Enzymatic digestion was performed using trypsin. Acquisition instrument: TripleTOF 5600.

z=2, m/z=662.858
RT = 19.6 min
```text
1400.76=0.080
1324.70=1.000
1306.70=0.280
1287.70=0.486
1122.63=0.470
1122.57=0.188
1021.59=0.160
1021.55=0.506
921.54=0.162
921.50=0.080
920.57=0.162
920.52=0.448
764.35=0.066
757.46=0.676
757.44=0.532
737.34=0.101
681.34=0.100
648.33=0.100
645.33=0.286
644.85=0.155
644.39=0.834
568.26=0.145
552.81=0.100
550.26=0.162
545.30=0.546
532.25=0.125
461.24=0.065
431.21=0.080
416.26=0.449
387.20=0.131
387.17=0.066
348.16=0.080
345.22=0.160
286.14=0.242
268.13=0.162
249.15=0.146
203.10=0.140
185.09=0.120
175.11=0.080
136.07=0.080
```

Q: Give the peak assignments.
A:
y3 +GLR	345.22
y4 +A	416.26
y5 +E	545.30
y7 +LV	757.46
y8 +Y	920.52
y9 +T	1021.55
y10 +T	1122.63
b2 +TT	203.10
b5 +TTY	568.26
b6 +L	681.34
y10-H2O^2	552.81
b2-H2O	185.09
b3-H2O	286.14
b5-H2O	550.26
prec	1324.70
imm(Y)	136.07

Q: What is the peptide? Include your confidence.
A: TTTTYLVEAGLR (prob. 99%)

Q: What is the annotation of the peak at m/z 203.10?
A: m/z 203.10: b2, the first 2 residues (TT), charge 1+.